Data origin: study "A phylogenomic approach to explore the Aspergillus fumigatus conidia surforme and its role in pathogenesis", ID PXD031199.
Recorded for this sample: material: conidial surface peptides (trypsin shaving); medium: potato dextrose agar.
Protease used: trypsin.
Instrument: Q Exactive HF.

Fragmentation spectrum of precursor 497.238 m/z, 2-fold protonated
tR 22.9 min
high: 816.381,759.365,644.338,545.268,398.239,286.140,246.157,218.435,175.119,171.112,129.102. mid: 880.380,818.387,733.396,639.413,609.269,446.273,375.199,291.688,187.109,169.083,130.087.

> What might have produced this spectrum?
IGDVSM[Oxidation]EAR
Probability: 0.99
Alternatives: -

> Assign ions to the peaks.
m/z 171.11: b2
m/z 175.12: y1
m/z 246.16: y2
m/z 286.14: b3
m/z 375.20: y3
m/z 545.27: y5-CH4SO
m/z 609.27: y5
m/z 644.34: y6-CH4SO
m/z 759.37: y7-CH4SO
m/z 816.38: y8-CH4SO
m/z 880.38: y8

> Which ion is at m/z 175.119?
You are looking at y1 at m/z 175.119, which corresponds to the last residue (R), charge 1+.

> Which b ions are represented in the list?
b2 and b3.